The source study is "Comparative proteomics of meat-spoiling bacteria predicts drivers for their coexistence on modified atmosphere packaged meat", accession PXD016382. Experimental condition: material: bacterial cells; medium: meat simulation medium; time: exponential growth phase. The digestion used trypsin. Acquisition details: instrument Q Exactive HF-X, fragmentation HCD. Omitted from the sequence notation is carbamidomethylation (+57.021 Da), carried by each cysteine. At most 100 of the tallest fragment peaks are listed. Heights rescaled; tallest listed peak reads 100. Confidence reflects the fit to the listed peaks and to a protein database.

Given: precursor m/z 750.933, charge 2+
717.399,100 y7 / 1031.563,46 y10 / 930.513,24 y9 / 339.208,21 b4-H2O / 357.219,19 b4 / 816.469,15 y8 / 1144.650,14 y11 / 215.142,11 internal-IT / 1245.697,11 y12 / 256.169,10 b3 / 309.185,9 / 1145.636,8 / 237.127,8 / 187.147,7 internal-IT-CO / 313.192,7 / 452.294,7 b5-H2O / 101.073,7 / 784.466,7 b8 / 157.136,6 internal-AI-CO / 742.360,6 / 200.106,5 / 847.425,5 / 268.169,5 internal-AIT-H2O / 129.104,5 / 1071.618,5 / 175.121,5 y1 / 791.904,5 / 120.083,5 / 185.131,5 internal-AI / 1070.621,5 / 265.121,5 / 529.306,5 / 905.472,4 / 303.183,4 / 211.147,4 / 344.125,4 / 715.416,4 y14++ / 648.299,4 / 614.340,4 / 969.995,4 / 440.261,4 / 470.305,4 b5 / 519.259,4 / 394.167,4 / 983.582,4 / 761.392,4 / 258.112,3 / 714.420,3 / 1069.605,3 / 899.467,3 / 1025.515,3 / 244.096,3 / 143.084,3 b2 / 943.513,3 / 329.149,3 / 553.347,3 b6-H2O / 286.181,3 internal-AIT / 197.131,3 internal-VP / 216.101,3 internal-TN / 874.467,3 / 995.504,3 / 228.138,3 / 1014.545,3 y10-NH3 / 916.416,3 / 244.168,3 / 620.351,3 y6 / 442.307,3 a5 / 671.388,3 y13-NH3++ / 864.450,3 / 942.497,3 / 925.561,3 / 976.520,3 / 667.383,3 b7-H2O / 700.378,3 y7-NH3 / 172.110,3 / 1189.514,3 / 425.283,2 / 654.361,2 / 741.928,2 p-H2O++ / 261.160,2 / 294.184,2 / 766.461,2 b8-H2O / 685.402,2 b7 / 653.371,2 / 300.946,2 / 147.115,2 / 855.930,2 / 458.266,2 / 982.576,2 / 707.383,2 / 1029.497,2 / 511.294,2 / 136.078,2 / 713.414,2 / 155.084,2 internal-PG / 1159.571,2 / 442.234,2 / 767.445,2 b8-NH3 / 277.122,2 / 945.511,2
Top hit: AAITLTNVPGSTLSR (confident, 99%)
Chemical formula: C64H113N19O22; Explained intensity: 61%; Backbone bonds with an ion: 10 of 14; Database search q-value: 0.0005; Protein match: Glutamine--fructose-6-phosphate aminotransferase [isomerizing] (glmS, A0A2X0QFP9); Residues whose order the peaks leave open: G10-S14